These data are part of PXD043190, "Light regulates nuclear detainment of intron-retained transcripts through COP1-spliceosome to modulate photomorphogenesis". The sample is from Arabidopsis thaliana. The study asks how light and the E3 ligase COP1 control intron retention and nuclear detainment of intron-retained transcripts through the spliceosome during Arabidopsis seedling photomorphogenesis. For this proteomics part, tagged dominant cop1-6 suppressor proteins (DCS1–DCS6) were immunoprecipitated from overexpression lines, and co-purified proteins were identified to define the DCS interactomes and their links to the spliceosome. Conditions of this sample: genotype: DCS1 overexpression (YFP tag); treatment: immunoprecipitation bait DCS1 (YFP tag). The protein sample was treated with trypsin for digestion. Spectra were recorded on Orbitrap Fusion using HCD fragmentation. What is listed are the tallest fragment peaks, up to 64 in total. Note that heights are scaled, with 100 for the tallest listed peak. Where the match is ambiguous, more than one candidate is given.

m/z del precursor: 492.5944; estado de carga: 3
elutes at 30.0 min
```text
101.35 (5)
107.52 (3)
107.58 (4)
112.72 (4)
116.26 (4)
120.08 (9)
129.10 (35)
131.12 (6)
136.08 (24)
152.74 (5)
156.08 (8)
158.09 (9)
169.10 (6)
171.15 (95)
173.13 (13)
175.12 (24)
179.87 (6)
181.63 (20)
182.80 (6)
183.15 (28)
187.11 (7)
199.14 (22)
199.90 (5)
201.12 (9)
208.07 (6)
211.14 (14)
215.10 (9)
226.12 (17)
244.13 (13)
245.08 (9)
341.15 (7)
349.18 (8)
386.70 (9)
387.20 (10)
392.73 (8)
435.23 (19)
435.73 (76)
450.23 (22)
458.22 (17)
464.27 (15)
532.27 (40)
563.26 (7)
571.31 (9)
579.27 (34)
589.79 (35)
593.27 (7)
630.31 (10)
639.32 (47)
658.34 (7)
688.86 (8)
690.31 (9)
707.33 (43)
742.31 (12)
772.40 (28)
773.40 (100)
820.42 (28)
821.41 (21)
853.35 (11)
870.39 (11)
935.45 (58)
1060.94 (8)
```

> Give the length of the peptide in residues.
Its length is 13 residues.

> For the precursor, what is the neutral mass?
Taking the proton mass 1.00728 off the m/z and then multiplying by 3 gives 1474.761 Da.

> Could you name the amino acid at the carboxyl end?
It is arginine (R).

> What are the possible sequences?
VVVDKDLQETSSR, probability 99%

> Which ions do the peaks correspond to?
| m/z | ion |
|---|---|
| 175.12 | y1 |
| 349.18 | y3 |
| 450.23 | y4 |
| 579.27 | y5 |
| 707.33 | y6 |
| 820.42 | y7 |
| 935.45 | y8 |
| 532.27 | y9^2+ |
| 589.79 | y10^2+ |
| 639.32 | y11^2+ |
| 688.86 | y12^2+ |
| 199.14 | b2 |
| 158.09 | y1-17 |
| 690.31 | y6-17 |
| 630.31 | y11-18^2+ |
| 171.15 | a2 |
| 187.11 | VD-28 internal |
| 215.10 | VD internal |
| 244.13 | DK internal |
| 458.22 | VDKD internal |

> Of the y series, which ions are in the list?
y1, y3, y4, y5, y6, y7, y8, y9, y10, y11 and y12.